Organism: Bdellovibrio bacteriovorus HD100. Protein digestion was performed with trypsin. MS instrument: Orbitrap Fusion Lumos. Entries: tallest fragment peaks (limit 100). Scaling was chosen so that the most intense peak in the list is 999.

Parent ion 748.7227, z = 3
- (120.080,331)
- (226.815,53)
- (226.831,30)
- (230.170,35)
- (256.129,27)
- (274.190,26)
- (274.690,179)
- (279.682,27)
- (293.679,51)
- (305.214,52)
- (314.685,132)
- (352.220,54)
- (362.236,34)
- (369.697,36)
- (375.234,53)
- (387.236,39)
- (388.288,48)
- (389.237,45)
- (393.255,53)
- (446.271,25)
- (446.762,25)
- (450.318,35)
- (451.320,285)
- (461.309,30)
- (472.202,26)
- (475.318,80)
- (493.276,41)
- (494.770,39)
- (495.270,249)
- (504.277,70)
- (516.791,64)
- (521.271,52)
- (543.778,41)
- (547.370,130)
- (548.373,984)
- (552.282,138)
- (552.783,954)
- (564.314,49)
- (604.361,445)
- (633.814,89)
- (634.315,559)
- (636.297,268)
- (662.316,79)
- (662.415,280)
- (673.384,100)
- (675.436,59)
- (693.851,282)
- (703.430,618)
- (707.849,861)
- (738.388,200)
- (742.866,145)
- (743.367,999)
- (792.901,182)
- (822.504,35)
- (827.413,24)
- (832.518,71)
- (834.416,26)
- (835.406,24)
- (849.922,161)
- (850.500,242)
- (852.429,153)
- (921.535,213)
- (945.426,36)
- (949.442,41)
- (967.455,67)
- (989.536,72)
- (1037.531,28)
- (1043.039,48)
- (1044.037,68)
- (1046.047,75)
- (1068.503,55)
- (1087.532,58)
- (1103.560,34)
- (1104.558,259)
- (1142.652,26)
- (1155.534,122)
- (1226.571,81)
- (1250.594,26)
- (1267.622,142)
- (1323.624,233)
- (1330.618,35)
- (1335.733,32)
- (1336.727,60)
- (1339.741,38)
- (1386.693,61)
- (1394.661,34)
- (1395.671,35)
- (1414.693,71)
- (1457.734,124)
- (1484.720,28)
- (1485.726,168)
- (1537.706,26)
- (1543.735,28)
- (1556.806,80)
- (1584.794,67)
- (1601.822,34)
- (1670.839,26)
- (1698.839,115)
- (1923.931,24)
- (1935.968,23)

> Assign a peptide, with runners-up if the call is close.
1. [+304.2071]-GIEVFAPASTDNPHEVTR - 99%

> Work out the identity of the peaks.
120.080,imm F
256.129,int PAS
305.214,intact tag
362.236,b1
369.697,y6++
375.234,y3
472.202,int PASTD
475.318,b2
504.277,y4
604.361,b3
662.316,y12++
675.436,a4
703.430,b4
738.388,y6
822.504,a5
834.416,y7-H2O
835.406,y7-NH3
850.500,b5
852.429,y7
921.535,b6
949.442,y8-H2O
967.455,y8
1068.503,y9
1155.534,y10
1226.571,y11
1323.624,y12
1394.661,y13
1395.671,y13 isotope
Probably co-isolated: [+304.2071]-RLENGDDYFAVNPK[+304.2071], 3+, precursor 749.41. Ions: y1 451.320, y2 548.373, y3 662.415, y5 832.518, b6 989.536, b7 1104.558, y7 1142.652, b8 1267.622, b9 1414.693, b10 1485.726, b11 1584.794, b12 1698.839